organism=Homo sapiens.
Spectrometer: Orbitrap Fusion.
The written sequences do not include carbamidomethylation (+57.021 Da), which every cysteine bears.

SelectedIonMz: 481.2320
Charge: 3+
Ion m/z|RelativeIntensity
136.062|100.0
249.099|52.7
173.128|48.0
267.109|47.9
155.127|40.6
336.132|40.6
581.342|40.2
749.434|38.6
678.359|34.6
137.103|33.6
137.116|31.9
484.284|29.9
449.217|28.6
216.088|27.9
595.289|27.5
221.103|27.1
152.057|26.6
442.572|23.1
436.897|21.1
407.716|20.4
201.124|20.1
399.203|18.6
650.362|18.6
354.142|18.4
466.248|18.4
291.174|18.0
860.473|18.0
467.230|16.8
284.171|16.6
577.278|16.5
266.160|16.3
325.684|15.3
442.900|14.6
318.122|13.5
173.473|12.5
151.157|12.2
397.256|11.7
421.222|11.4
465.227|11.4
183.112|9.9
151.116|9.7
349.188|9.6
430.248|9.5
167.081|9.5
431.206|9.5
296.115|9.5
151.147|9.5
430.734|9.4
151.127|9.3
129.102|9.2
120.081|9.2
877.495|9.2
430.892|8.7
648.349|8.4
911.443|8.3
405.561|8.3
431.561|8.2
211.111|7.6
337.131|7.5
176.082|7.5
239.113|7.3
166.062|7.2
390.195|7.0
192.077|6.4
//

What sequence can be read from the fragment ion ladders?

The uncharged mass of the precursor at m/z 481.2320 (3+) is 1440.674 Da.

Start at 19.018 (water plus a proton) and follow the y series from the C-terminus:
y1 155.127: +136.109 = K(+8.01)
y2 284.171: +129.044 = E
y3 397.256: +113.085 = L/I
y4 484.284: +87.028 = S
y5 581.342: +97.058 = P
Gap from the last y ion to MH+: 860.34 = residues not identified by this step

Take a proton (1.007) as the start and read the b series from the N-terminus:
b2 267.109: +266.102 = a gap, perhaps E + H
b3 354.142: +87.033 = S
b4 467.230: +113.088 = L/I
b5 595.289: +128.059 = Q

The complement of y 581.342 lies 266.06 from b 595.289: residues not identified by this step

Combined: [266.102]SLQ[266.06]PSLEK[Label:13C(6)15N(2)]. These steps give only the mass of each gap. L = Leu or Ile.

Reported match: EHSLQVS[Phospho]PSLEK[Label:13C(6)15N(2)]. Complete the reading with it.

266.102 = EH (calculated 266.102)
266.06 = VS[Phospho] (calculated 266.067)
Calculated mass 1440.674 Da; observed 1440.674 Da.

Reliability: near certain
Fragment matches: [(137.116, "y1-18"), (155.127, "y1"), (173.128, "internal-SL-28"), (183.112, "internal-SL-18"), (201.124, "internal-SL"), (239.113, "a2"), (249.099, "b2-18"), (266.160, "y2-18"), (267.109, "b2"), (284.171, "y2"), (291.174, "y5^2+"), (325.684, "y6-98^2+"), (336.132, "b3-18"), (337.131, "b3-18 13C"), (354.142, "b3"), (397.256, "y3"), (449.217, "b4-18"), (466.248, "internal-HSLQ"), (467.230, "b4"), (484.284, "y4"), (577.278, "b5-18"), (581.342, "y5"), (595.289, "b5"), (650.362, "y6-98"), (749.434, "y7-98"), (877.495, "y8-98")]